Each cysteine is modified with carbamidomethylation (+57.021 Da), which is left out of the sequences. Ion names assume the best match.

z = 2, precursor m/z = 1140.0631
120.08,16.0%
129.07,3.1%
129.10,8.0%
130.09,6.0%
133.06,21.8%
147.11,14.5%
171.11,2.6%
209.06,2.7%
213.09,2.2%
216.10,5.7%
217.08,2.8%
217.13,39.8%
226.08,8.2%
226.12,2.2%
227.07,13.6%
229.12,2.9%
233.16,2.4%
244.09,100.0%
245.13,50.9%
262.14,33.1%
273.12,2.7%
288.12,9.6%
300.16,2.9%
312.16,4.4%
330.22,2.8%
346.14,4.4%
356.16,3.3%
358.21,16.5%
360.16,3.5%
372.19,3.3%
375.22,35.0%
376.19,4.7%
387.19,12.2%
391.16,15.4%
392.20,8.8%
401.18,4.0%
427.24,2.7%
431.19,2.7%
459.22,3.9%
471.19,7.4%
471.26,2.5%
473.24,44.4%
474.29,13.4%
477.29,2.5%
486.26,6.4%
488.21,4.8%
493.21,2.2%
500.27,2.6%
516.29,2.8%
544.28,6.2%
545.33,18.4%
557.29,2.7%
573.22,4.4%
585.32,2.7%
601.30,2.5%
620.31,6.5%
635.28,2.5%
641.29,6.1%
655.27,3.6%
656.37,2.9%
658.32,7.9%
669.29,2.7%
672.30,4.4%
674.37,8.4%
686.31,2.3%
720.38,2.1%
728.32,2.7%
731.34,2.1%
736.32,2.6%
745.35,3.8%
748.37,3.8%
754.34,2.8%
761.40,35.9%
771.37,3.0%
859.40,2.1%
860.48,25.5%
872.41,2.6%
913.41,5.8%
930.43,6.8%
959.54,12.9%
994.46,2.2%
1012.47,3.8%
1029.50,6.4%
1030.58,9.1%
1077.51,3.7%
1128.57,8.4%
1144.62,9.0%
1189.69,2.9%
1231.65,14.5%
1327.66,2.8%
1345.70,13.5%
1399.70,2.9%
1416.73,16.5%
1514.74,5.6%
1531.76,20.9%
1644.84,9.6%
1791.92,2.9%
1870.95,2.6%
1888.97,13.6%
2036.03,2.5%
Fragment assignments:
120.08 immonium F
129.10 y1-H2O
130.09 y1-NH3
147.11 y1
171.11 AV internal
216.10 a2
217.08 SE internal
217.13 FP-CO internal
226.08 b2-H2O
227.07 b2-NH3
229.12 LD internal
244.09 b2
245.13 FP internal
262.14 y2
273.12 ANS internal
288.12 SEA internal
300.16 LDA internal
358.21 PFL internal
372.19 SNAV internal
375.22 y3
376.19 FLD internal
391.16 b3
392.20 FPF internal
471.19 b4-NH3
473.24 PFLD internal
474.29 y4
488.21 b4
544.28 PFLDA internal
545.33 y5
635.28 b5
656.37 y6-H2O
658.32 PFLDAN internal
674.37 y6
731.34 b6-NH3
748.37 b6
761.40 y7
860.48 y8
959.54 y9
1030.58 y10
1144.62 y11
1231.65 y12
1345.70 y13
1399.70 y14-NH3
1416.73 y14
1514.74 y15-NH3
1531.76 y15
1644.84 y16
1791.92 y17
1870.95 y18-H2O
1888.97 y18
2036.03 y19
Suggested sequence: DQFPFLDANSNAVVSEAVIDK [99%]
Chemical formula: C101H155N25O35
Calculated mass: 2278.1117 Da
Intensity explained: 78%
Bond coverage: 19 of 20
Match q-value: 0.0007
Neutral mass: 2278.112 Da

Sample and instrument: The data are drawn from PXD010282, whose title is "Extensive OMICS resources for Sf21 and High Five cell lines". The study covers Spodoptera frugiperda and Trichoplusia ni. Experimental condition: strain: Sf21; material: cells; extract: tryptic peptides, high pH reversed-phase prefractionated; method: MaxQuant Andromeda peak list, HCD FTMS. Protease: trypsin. Note that fragments of known charge are reported as if singly charged.